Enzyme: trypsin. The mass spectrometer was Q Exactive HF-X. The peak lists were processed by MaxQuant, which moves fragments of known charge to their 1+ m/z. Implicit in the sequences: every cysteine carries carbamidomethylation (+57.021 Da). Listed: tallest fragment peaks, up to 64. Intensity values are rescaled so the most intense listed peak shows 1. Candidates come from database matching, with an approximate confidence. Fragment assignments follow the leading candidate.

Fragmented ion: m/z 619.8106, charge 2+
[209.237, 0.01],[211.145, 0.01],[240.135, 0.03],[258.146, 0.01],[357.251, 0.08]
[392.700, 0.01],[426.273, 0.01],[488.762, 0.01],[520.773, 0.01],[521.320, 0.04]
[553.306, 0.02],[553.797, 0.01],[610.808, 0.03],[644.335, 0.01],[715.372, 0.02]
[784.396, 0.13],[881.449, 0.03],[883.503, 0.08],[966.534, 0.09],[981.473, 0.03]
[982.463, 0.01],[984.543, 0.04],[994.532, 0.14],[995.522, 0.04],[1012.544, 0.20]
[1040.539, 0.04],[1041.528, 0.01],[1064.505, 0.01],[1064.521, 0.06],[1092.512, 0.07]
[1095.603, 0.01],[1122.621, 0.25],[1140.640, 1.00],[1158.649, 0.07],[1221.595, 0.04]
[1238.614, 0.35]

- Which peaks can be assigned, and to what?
  - 240.135: b(2)-H2O
- 258.146: b(2)
- 357.251: y(3)
- 392.700: b(7)-H3PO4++
- 426.273: y(4)-H3PO4
- 610.808: precursor-H2O++
- 644.335: b(5)
- 715.372: b(6)
- 784.396: b(7)-H3PO4
- 881.449: b(8)-H3PO4
- 883.503: y(8)-H3PO4
- 981.473: y(8)
- 994.532: b(9)-H3PO4
- 1012.544: y(9)-H3PO4
- 1064.521: a(9)
- 1092.512: b(9)
- 1238.614: precursor

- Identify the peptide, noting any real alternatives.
  KETERAS[Phospho]PIK
Probability correct: 0.99

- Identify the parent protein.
  Microtubule-associated protein 4 (MAP4, P27816), residues 352 to 361.

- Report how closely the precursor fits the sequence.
  The theoretical m/z is 619.8107, which gives an error of -0.1 ppm.

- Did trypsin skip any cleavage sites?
  The sequence shows 2: after K1 and R5.